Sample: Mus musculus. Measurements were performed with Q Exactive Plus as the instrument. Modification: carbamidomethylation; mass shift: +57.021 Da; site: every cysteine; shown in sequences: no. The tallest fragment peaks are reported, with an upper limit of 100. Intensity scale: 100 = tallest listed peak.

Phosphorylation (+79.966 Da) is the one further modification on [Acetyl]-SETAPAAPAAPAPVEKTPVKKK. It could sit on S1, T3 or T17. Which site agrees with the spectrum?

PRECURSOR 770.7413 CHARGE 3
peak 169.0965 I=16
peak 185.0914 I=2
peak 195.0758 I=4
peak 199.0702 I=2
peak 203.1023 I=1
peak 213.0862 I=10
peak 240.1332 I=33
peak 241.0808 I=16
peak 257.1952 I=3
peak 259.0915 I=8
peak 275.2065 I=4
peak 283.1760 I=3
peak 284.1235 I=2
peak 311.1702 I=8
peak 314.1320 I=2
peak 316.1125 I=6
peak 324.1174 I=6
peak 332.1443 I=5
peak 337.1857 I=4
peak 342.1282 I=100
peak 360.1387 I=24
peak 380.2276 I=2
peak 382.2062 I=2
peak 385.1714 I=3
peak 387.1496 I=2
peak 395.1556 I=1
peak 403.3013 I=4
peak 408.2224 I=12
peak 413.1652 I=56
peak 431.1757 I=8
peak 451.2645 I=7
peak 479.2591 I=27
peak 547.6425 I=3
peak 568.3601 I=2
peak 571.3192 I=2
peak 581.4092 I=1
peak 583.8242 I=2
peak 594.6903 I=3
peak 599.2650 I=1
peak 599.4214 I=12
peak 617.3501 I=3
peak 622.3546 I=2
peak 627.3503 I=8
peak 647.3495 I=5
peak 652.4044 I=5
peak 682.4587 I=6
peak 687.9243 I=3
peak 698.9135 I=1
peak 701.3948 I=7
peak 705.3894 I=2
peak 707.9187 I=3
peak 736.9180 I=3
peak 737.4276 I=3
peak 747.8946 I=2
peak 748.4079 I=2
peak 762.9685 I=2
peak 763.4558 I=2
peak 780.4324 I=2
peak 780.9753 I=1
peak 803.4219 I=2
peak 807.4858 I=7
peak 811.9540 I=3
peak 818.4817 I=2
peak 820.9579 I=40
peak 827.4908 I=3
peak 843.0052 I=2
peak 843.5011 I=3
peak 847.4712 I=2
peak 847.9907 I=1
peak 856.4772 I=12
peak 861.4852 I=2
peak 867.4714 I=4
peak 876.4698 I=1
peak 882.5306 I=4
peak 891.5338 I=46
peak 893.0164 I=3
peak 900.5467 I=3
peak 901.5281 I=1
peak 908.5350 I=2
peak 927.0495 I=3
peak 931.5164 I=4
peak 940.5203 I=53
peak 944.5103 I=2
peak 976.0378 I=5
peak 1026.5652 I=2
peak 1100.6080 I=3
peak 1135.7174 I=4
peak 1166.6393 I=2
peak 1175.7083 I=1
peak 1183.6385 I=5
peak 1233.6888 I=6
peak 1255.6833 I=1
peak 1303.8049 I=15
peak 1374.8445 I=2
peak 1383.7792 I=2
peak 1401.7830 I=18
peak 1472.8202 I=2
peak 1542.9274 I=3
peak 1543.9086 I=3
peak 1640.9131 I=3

Evidence: b3 at 360.1387, y15++ at 820.9579 and y18++ at 940.5203. Fits T17. Does not fit T3. T17 accounts for b3 at 360.1387, y15++ at 820.9579 and y18++ at 940.5203, which S1 cannot do. The modification is placed on T17, which gives [Acetyl]-SETAPAAPAAPAPVEKT[Phospho]PVKKK.

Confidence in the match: confident, 99%
Peak labels: {"y2": 275.2065, "y3": 403.3013, "y5": 599.4214, "y6": 780.4324, "y7": 908.5350, "y10": 1233.6888, "y10++": 617.3501, "y12": 1401.7830, "y12++": 701.3948, "y13": 1472.8202, "y13++": 736.9180, "y15": 1640.9131, "y15++": 820.9579, "y16++": 856.4772, "y18++": 940.5203, "y19++": 976.0378, "y20++": 1026.5652, "b2": 259.0915, "b3": 360.1387, "b4": 431.1757, "b6": 599.2650, "y2-H2O": 257.1952, "y6-H3PO4": 682.4587, "y6-NH3++": 382.2062, "y10-H3PO4": 1135.7174, "y10-H3PO4++": 568.3601, "y12-H3PO4": 1303.8049, "y12-H2O": 1383.7792, "y12-H3PO4++": 652.4044, "y13-H3PO4": 1374.8445, "y13-H3PO4++": 687.9243, "y15-H3PO4": 1542.9274, "y15-H2O++": 811.9540, "y16-H3PO4++": 807.4858, "y16-H2O++": 847.4712, "y17-H3PO4++": 843.0052, "y18-H2O++": 931.5164, "y19-H3PO4++": 927.0495, "b2-H2O": 241.0808, "b3-H2O": 342.1282, "b4-H2O": 413.1652, "a3": 332.1443, "internal-AP": 169.0965, "internal-APA": 240.1332, "internal-APAA": 311.1702, "internal-PAAP": 337.1857, "internal-PAAPA": 408.2224, "internal-PAAPAA": 479.2591, "internal-PAPVEK": 622.3546, "y13++ 13C": 737.4276, "y17-H3PO4++ 13C": 843.5011, "y15-H3PO4 13C": 1543.9086}